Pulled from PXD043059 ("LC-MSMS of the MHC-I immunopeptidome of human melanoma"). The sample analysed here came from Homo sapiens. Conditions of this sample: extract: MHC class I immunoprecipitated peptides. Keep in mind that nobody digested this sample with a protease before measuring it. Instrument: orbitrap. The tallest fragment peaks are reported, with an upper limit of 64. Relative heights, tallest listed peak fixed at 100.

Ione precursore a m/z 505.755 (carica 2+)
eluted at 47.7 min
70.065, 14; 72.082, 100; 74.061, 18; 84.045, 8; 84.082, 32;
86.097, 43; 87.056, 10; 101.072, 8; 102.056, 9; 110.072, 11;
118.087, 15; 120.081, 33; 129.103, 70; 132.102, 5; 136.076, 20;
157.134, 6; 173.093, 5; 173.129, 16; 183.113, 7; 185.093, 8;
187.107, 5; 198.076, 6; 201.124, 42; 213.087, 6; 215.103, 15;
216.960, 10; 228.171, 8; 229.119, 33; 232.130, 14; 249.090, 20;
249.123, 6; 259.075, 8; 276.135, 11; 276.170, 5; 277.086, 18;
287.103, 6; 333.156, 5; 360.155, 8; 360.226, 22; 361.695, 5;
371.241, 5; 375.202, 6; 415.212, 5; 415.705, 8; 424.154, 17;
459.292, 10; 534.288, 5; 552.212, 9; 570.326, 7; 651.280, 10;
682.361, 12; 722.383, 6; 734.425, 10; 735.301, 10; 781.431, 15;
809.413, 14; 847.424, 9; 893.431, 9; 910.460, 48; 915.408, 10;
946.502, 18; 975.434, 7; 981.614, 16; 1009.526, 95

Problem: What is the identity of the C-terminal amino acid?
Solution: Residue: valine (V).

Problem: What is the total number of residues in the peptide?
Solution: 8 amino acid residues.

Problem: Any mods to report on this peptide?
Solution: Yes. The peptide carries the following: oxidation on M1.

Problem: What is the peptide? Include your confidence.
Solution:
1. M[Oxidation]EFQVKNV, very strong, 99%

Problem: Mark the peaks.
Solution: 118.087: y1, 232.130: y2, 360.226: y3, 459.292: y4, 734.425: y6, 277.086: b2, 424.154: b3, 552.212: b4, 651.280: b5, 893.431: b7, 215.103: y2-NH3, 570.326: y5-NH3, 213.087: b2-CH4SO, 259.075: b2-H2O, 360.155: b3-CH4SO, 249.090: a2, 375.202: internal FQV, 72.082: V immonium, 84.045: E-H2O immonium, 84.082: K-NH3 immonium, 87.056: N immonium, 101.072: Q immonium, 102.056: E immonium, 120.081: F immonium

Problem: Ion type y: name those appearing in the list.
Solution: y1, y2, y3, y4 and y6.